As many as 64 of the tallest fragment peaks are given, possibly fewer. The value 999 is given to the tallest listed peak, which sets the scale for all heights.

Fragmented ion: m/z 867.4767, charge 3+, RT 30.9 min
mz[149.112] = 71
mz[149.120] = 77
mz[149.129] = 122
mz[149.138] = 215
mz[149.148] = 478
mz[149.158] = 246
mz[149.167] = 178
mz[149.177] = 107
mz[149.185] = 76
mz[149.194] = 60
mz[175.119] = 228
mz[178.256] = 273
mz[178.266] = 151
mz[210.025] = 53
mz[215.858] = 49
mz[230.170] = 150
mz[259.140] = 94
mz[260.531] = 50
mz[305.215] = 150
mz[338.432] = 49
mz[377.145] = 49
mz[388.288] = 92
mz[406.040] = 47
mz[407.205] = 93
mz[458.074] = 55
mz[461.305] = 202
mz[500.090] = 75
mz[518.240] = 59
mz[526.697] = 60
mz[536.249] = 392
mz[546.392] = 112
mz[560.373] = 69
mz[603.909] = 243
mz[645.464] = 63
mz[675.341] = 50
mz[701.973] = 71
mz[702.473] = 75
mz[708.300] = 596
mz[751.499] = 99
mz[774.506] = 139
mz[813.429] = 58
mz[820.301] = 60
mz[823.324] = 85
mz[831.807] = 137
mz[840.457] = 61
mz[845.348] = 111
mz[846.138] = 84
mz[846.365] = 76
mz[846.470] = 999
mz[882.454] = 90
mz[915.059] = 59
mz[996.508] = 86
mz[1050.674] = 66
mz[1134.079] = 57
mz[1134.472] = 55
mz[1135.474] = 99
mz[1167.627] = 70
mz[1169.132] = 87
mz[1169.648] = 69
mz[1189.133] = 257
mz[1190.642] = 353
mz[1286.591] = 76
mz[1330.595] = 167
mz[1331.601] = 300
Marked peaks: 175.119 is y(1); 259.140 is y(2)-NH3; 305.215 is whole tag; 407.205 is y(3); 518.240 is y(4)-H2O; 536.249 is y(4); 546.392 is b(2); 603.909 is b(5)^2; 645.464 is b(3); 701.973 is b(7)^2; 702.473 is b(7)^2 13C; 708.300 is y(6); 751.499 is b(8)^2; 774.506 is b(4); 823.324 is y(7); 846.138 is precursor-CH4SO^3; 1134.472 is y(10)-CH4SO; 1330.595 is y(12)-CH4SO
Putative peptide: IK[TMTpro]VEK[TMTpro]PVVEM[Oxidation]DGDEMTR [90%]
Formula: C99[13C]14H192N24[15N]4O36S2
Calculated monoisotopic mass: 2599.3847 Da
Intensity explained: 31%
Taxon: Mus musculus
Precursor neutral mass: 2599.408 Da

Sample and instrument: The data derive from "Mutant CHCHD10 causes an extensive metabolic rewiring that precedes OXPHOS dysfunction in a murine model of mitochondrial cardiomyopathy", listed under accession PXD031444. In terms of species, the sample is from Mus musculus. Heart tissue was minced, homogenized and lysed in 9 M urea, 50 mM Tris pH 8 with phosphatase and protease inhibitors. LC-MS/MS was run on an Orbitrap Fusion Lumos. The digesting enzyme was trypsin. Instrument: Orbitrap Fusion Lumos (fragmentation by HCD).